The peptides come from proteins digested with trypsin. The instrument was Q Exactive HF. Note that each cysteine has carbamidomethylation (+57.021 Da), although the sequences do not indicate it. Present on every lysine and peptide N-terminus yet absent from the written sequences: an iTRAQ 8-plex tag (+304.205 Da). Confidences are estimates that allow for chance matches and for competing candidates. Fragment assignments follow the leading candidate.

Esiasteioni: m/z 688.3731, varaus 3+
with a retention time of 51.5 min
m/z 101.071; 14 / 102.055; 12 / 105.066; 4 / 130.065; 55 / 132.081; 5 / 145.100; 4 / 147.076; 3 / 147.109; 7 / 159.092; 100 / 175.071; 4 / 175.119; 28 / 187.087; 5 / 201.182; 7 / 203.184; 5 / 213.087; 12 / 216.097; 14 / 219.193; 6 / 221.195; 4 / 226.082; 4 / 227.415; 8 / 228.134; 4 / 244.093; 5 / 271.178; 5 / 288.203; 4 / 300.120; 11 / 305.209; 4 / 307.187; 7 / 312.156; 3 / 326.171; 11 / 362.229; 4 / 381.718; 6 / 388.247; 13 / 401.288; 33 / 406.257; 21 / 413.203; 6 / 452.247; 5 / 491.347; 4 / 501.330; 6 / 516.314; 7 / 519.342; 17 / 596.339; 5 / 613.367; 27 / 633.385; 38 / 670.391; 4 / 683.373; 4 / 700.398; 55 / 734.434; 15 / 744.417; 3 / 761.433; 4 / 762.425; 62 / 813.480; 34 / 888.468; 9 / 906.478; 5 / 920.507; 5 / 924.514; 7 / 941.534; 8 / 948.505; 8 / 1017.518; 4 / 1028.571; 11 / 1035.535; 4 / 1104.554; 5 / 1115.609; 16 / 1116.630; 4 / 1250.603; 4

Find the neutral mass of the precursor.
Evaluating 3 × (m/z − 1.00728) gives 2062.097 Da.

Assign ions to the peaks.
ion	m/z
y1 +R	175.119
y2 +I	288.203
y3 +L	401.288
y4 +D	516.314
y5 +P	613.367
y5(2+)	307.187
y6 +S	700.398
y7 +I	813.480
y8 +Q	941.534
y9 +S	1028.571
y10 +S	1115.609
b1 +T	406.257
b2 +L	519.342
b3 +N	633.385
b4 +E	762.425
b5 +W	948.505
b6 +S	1035.535
y2-17	271.178
y5-17	596.339
y6-17	683.373
y8-17	924.514
b2-18	501.330
b4-18	744.417
b6-18	1017.518
b7-18	1104.554
a2	491.347
a4	734.434
a5	920.507
int. SS-28	147.076
int. SS	175.071
int. PD	213.087
int. SQ	216.097
int. NE-18	226.082
int. LN	228.134
int. NE	244.093
int. SPD	300.120
int. PDL	326.171
int. ISPD	413.203
imm(Q)	101.071
imm(E)	102.055
imm(W)	159.092
whole tag	305.209

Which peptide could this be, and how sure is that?
TLNEWSSQISPDLIR 99%

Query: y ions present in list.
y1, y2, y3, y4, y5, y6, y7, y8, y9 and y10.

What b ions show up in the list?
b1, b2, b3, b4, b5 and b6.

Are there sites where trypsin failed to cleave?
It has none.

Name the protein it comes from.
Glutamate--cysteine ligase regulatory subunit (GCLM, A0A452G227), residues 50 to 64 (not unique: other genes encoding it, 2).